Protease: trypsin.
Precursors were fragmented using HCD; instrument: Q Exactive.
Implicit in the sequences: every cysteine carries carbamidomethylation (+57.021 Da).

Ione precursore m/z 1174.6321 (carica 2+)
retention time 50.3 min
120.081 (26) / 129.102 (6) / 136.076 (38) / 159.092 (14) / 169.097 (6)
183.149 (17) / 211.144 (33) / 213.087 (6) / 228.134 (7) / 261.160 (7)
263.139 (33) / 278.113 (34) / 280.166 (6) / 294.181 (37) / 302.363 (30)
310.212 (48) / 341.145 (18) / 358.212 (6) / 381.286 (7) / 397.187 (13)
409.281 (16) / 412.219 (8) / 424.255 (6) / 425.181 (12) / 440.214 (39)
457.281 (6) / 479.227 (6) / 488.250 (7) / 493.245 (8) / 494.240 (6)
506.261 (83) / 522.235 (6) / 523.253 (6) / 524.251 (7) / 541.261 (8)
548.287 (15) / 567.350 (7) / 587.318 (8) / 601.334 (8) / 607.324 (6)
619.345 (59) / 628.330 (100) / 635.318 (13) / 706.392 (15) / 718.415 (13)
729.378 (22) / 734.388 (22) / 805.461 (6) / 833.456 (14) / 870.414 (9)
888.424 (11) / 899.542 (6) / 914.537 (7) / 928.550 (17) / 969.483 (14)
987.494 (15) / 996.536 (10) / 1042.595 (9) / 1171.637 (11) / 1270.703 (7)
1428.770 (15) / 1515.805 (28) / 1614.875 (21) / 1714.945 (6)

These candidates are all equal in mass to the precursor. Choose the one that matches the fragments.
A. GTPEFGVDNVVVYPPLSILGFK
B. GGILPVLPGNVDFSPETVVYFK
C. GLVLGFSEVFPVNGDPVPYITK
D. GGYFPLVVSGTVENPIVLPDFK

Pick D, GGYFPLVVSGTVENPIVLPDFK. Matched fragment ions of the b and y series: 1 for A, 2 for B, 0 for C and 17 for D.

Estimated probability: 0.99
Labelled peaks: 120.081 [imm(F)]; 129.102 [y1-H2O+]; 136.076 [imm(Y)]; 183.149 [int PL-CO]; 211.144 [int PL]; 213.087 [int PD]; 278.113 [b3+]; 294.181 [y2+]; 310.212 [int PLV]; 341.145 [int ENP]; 358.212 [int FPL]; 397.187 [a4+]; 409.281 [int PLVV]; 424.255 [int NPIV]; 425.181 [b4+]; 440.214 [int VENP]; 457.281 [int FPLV]; 488.250 [y4-H2O+]; 494.240 [a5+]; 506.261 [y4+]; 522.235 [b5+]; 601.334 [y5-H2O+]; 607.324 [a6+]; 619.345 [y5+]; 635.318 [b6+]; 706.392 [a7+]; 718.415 [y6+]; 734.388 [b7+]; 805.461 [a8+]; 833.456 [b8+]; 928.550 [y8+]; 1042.595 [y9+]; 1171.637 [y10+]; 1270.703 [y11+]; 1428.770 [y13+]; 1515.805 [y14+]; 1614.875 [y15+]